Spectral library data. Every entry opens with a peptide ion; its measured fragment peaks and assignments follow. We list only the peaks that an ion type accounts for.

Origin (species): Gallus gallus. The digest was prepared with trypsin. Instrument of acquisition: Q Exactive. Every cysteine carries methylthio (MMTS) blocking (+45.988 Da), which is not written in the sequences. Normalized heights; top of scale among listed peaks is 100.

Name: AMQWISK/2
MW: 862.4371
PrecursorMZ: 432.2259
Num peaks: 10
104.053 39 imm M
147.113 59 y1
159.089 20 imm W
234.144 100 y2
322.183 11 y5-H2O^2+
347.229 36 y3
428.232 17 int(QWI)
533.309 39 y4
644.343 51 y5-NH3
661.366 37 y5
Est. probability: 99%

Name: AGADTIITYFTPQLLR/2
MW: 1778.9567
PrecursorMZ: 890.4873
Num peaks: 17
101.071 9 a2
120.081 16 imm F
136.076 15 imm Y
175.119 18 y1
197.129 8 int(TI-H2O)
215.138 10 int(TI)
315.130 21 b4
398.168 20 b5-H2O
416.178 17 b5
511.252 22 b6-H2O
626.394 27 y5
727.446 19 y6
874.515 43 y7
1037.580 43 y8
1138.627 100 y9
1251.710 96 y10
1364.792 19 y11
Est. probability: 99%

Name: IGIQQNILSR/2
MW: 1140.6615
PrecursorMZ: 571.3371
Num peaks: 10
101.071 47 imm Q
175.116 100 y1
262.150 29 y2
375.228 39 y3
420.739 34 y7-H2O^2+
602.353 50 y5
730.423 70 y6
841.459 29 y7-NH3
858.481 86 y7
1028.586 60 y9
Est. probability: 99%

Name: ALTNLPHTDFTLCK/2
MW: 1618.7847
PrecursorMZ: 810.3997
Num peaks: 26
110.072 12 imm H
120.081 9 imm F
147.113 18 y1
157.132 34 a2
185.127 44 b2
216.098 32 int(TN)
235.118 21 int(PH)
268.162 10 b3-H2O
286.173 13 b3
382.210 18 b4-H2O
400.219 18 b4
451.197 9 int(PHTD)
485.310 8 a5
505.724 9 y8^2+
513.304 13 b5
545.246 8 y9-H2O^2+
554.252 20 y9^2+
593.336 20 b6-NH3
657.310 12 y5
718.336 8 y12^2+
772.335 8 y6
873.382 20 y7
1010.444 15 y8
1089.482 10 y9-H2O
1107.496 100 y9
1193.586 9 b11-H2O
Est. probability: 99%

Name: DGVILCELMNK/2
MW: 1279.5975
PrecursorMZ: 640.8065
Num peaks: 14
104.053 11 imm M
129.101 32 y1-H2O
145.061 6 a2
147.113 18 y1
244.129 47 a3
261.155 34 y2
272.124 100 b3
279.047 17 int(CE)
375.171 7 y3-NH3
385.207 15 b4
634.319 10 y5
783.319 47 y6
896.405 46 y7
1009.488 29 y8
Est. probability: 99%